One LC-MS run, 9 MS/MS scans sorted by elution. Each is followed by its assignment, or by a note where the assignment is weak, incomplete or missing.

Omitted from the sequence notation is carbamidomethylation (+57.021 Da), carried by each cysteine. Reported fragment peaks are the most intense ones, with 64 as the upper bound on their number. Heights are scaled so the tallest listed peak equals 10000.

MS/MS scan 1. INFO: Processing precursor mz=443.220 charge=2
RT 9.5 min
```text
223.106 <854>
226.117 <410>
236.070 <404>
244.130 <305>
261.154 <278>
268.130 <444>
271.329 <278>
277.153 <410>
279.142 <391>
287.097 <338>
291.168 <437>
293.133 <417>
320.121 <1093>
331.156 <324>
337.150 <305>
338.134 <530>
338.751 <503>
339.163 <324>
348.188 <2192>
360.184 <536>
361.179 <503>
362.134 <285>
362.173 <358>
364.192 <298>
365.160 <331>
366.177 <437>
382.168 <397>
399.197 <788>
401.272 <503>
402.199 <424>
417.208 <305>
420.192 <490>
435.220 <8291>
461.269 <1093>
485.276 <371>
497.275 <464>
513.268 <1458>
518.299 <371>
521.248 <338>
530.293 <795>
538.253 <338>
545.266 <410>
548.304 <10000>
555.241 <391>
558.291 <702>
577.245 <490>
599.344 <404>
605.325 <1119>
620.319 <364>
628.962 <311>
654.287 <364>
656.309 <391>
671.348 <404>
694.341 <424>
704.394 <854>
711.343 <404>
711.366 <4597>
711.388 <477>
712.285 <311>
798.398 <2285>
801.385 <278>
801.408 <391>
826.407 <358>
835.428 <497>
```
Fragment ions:
261.154 y_2
348.188 y_3
435.220 y_4
548.304 y_5
711.366 y_6
798.398 y_7
338.134 b_3
538.253 b_5
244.130 y_2-NH3
417.208 y_4-H2O
530.293 y_5-H2O
694.341 y_6-NH3
320.121 b_3-H2O
277.153 int. YL
402.199 int. LSSN
Top hit: SSYLSSNK
Probability correct: 99%
Molecular formula: C37H60N10O15 | Organism: Flavobacterium johnsoniae

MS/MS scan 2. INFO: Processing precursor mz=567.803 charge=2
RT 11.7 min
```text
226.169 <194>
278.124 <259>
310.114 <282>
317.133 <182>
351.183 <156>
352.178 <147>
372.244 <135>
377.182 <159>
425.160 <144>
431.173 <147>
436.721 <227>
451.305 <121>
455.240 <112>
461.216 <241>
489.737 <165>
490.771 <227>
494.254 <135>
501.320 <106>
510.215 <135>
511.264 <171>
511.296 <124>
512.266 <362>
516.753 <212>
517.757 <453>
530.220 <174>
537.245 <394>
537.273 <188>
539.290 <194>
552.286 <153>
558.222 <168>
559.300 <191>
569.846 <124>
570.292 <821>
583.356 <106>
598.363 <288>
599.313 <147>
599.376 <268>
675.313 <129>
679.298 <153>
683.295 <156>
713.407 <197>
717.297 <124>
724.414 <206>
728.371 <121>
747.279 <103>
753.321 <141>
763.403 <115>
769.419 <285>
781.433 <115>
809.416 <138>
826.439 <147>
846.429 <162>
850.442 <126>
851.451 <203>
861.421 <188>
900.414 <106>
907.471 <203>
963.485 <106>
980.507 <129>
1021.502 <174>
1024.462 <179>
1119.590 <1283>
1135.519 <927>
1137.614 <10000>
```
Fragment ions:
501.320 y_4
598.363 y_5
713.407 y_6
850.442 y_7
907.471 y_8
1021.502 y_9
511.264 y_9++
537.245 b_5
861.421 b_8
559.300 precursor-NH3++
Top hit: INGHDPQVVR
Probability correct: 90%
Molecular formula: C48H79N17O15 | Organism: Flavobacterium johnsoniae

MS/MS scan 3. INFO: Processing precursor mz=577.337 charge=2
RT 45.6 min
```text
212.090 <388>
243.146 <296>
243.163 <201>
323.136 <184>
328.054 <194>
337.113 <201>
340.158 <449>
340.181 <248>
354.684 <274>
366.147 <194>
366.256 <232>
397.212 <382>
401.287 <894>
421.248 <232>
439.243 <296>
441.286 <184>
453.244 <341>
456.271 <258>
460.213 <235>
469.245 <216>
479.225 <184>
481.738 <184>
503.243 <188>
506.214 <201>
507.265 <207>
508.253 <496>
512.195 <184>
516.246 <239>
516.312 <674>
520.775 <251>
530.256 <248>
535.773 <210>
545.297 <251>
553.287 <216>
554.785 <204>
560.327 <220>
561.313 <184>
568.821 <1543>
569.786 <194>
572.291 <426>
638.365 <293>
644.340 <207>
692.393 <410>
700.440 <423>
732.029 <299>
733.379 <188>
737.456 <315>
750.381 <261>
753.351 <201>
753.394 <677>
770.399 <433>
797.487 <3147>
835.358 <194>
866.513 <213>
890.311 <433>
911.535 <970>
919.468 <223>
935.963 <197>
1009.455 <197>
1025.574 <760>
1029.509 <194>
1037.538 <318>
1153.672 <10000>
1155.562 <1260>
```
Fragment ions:
401.287 y_3
516.312 y_4
700.440 y_6
797.487 y_7
911.535 y_8
456.271 y_8++
1025.574 y_9
243.146 b_2
638.365 b_6
753.394 b_7
340.158 b_3-NH3
507.265 b_5-H2O
508.253 b_5-NH3
568.821 precursor-NH3++
1153.672 precursor
397.212 int. PALD
Top hit: KNNPALDILR
Probability correct: 99%
Molecular formula: C50H88N16O15

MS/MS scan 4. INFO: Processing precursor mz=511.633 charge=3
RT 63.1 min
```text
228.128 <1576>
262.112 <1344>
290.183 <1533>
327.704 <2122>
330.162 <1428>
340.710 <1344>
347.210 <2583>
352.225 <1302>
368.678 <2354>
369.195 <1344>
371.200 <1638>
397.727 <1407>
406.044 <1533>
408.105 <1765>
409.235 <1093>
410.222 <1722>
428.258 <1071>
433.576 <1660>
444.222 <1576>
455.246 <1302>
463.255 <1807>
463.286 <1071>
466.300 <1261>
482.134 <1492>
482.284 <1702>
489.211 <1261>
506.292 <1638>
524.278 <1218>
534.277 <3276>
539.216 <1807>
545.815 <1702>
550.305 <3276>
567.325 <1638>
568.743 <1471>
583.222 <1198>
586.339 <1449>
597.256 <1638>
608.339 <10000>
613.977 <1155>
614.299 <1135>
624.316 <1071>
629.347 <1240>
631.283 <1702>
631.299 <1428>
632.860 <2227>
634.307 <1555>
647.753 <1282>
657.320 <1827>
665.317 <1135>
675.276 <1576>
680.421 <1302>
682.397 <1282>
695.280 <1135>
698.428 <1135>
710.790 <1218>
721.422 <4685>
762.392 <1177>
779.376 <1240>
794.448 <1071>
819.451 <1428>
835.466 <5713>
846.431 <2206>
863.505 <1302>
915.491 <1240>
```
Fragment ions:
608.339 y_6
721.422 y_7
835.466 y_8
698.428 b_6
409.235 y_8-H2O++
567.325 b_5-H2O
340.710 b_6-H2O++
794.448 b_7-H2O
397.727 b_7-H2O++
Top hit: QKIQSLNLGGFISK
Probability correct: 60%
Alternative assignments: other, 40%

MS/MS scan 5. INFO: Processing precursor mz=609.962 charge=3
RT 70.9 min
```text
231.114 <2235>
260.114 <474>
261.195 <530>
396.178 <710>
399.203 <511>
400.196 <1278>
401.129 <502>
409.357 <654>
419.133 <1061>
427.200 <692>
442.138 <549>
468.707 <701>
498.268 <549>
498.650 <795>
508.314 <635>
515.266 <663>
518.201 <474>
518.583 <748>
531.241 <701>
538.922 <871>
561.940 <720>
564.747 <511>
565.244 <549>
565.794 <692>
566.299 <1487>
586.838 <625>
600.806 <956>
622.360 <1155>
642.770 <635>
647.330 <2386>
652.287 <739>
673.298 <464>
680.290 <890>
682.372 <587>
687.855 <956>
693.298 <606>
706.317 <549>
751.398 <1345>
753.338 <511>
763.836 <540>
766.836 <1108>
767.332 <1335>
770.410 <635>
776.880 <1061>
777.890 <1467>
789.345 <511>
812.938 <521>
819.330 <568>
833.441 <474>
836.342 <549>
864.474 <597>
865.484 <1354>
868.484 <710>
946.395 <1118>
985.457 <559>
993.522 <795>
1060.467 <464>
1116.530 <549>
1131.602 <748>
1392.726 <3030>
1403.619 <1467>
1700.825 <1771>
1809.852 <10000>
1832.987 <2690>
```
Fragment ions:
508.314 y_4
622.360 y_5
751.398 y_6
864.474 y_7
993.522 y_8
565.794 y_9++
647.330 y_10++
1392.726 y_11
776.880 y_12++
687.855 y_11-H2O++
419.133 b_3-NH3
518.201 b_4-NH3
680.290 b_5-H2O
946.395 b_7-H2O
1060.467 b_8-NH3
652.287 b_10-NH3++
1403.619 b_11-H2O
400.196 int. VYH
Top hit: QFCVYHEIENTFIK
Probability correct: 99%
Molecular formula: C84H122N20O24S

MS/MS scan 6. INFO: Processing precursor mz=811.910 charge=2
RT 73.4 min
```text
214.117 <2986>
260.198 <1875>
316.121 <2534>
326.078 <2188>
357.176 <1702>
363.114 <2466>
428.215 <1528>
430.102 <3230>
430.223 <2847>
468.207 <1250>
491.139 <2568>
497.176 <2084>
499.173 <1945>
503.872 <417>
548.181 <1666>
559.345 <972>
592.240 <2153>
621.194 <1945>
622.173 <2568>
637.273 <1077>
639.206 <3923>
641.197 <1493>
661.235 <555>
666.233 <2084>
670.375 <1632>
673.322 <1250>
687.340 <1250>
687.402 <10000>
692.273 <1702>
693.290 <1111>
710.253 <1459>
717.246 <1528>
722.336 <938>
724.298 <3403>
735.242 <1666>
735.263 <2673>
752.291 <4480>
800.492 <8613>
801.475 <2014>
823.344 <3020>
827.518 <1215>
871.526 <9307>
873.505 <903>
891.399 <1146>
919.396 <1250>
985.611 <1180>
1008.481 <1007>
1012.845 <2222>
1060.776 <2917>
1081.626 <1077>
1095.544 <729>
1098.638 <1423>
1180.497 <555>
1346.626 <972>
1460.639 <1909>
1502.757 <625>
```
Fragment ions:
260.198 y_2
559.345 y_5
687.402 y_6
800.492 y_7
871.526 y_8
1098.638 y_10
639.206 b_5
752.291 b_6
823.344 b_7
670.375 y_6-NH3
1081.626 y_10-NH3
621.194 b_5-H2O
622.173 b_5-NH3
735.263 b_6-NH3
919.396 b_8-NH3
724.298 a_6
357.176 int. IQD
428.215 int. AIQD
Top hit: MDDYNIAIQDAILK
Probability correct: 99%
Molecular formula: C71H115N17O24S | Organism: Flavobacterium johnsoniae

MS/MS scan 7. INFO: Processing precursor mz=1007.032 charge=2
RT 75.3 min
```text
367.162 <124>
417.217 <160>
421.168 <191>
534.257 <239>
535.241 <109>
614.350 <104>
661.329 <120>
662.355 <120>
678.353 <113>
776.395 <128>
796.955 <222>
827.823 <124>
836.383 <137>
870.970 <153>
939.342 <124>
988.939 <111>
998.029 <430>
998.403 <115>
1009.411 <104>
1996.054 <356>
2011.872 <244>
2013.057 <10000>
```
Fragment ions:
796.955 y_14++
421.168 b_4
534.257 b_5
662.355 b_6
678.353 y_6-H2O
998.029 precursor-H2O++
2013.057 precursor
Top hit: DASFIKLDNVTLGYTLDK
Probability correct: 60%
Alternative assignments: other, 40%

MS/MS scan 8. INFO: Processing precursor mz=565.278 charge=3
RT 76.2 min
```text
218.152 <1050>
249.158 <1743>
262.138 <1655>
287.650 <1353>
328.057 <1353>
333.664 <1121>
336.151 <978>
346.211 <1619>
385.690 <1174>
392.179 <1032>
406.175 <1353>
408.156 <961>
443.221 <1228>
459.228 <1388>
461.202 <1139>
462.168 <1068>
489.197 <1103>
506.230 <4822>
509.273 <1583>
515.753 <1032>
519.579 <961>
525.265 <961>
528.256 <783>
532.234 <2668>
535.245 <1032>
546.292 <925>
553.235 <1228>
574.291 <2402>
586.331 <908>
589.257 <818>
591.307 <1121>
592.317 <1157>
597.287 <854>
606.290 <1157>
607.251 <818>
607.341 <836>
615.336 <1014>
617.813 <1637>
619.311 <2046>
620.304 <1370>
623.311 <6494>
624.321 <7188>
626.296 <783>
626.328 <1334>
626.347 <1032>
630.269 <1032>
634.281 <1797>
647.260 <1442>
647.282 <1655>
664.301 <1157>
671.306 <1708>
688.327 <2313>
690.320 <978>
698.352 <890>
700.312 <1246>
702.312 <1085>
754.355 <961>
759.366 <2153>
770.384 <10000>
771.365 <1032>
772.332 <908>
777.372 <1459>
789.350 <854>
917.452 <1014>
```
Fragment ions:
218.152 y_2
346.211 y_3
509.273 y_4
623.311 y_5
770.384 y_6
385.690 y_6++
917.452 y_7
459.228 y_7++
392.179 b_3
506.230 b_4
619.311 b_5
777.372 b_7
606.290 y_5-NH3
489.197 b_4-NH3
688.327 b_6-H2O
759.366 b_7-H2O
249.158 a_2
406.175 int. NYQ
Top hit: YIDNLSAFFNYQAK
Probability correct: 99%
Molecular formula: C80H112N18O23 | Organism: Flavobacterium johnsoniae

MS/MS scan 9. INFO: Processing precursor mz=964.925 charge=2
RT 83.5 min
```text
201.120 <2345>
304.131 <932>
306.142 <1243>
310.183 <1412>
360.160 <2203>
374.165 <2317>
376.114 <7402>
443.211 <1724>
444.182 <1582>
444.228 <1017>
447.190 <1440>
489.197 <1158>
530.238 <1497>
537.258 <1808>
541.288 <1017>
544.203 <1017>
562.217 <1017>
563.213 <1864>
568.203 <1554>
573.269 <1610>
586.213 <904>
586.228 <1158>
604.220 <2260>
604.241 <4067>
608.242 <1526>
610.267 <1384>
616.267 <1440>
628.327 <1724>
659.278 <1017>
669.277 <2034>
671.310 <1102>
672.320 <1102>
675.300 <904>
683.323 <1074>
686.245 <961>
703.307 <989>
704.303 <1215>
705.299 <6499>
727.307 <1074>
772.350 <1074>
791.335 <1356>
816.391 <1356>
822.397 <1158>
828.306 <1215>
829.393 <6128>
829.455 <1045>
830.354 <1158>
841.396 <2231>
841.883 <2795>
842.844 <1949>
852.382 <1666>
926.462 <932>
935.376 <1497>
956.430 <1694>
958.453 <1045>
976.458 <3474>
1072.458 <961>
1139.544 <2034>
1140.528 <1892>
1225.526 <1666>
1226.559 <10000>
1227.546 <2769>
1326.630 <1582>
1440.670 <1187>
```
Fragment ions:
829.393 y_7
976.458 y_8
1139.544 y_9
1226.559 y_10
1440.670 y_12
360.160 b_3
489.197 b_4
604.220 b_5
703.307 b_6
958.453 y_8-H2O
841.883 y_14-H2O++
586.213 b_5-H2O
935.376 b_8-H2O
201.120 a_2
675.300 a_6
956.430 precursor-NH3++
Top hit: DLMEDVSYFGTMMVYK
Probability correct: 90%
Molecular formula: C86H129N17O27S3 | Organism: Flavobacterium johnsoniae

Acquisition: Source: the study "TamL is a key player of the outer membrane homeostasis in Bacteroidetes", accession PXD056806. The sample analysed here came from Flavobacterium johnsoniae. The enzyme used for digestion was trypsin. Tandem mass spectra were obtained on timsTOF Pro.